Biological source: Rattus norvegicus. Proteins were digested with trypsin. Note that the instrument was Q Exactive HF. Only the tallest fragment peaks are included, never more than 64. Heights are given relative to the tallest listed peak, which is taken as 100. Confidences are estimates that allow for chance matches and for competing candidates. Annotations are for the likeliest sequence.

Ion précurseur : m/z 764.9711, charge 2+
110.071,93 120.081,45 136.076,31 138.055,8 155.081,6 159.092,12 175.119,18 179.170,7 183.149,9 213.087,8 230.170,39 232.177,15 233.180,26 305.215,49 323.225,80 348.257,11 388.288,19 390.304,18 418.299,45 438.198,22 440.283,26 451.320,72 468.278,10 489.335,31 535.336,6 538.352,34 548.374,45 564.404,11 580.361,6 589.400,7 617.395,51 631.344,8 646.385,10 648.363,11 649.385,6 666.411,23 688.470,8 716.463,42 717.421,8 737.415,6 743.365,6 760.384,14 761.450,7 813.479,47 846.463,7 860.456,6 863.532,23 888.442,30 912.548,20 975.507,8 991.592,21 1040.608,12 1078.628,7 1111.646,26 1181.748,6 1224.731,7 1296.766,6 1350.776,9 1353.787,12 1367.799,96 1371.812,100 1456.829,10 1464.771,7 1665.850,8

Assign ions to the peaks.
imm(F) = 120.08, intact tag = 305.22, a1 = 390.30, b1 = 418.30, y1 = 451.32, b2 = 489.34, y2 = 538.35, a3 = 589.40, b3 = 617.40, y3-NH3 = 649.39, y3 = 666.41, a4 = 688.47, b4 = 716.46, y4 = 813.48, b5 = 863.53, y5 = 912.55, b6 = 991.59, y6 = 1040.61, b7 = 1078.63, y7 = 1111.65

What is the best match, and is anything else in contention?
[+304.2071]-LAQVFQSK[+304.2071]
Match confidence: 0.99
Alternative assignments: -

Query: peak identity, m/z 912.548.
m/z 912.548 = y5; the last 5 residues (VFQSK), charge 1+.

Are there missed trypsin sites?
No.

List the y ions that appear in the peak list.
y1, y2, y3, y4, y5, y6 and y7.

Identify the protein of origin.
Adenylate cyclase type 6 (Adcy6, Q03343), residues 120 to 127.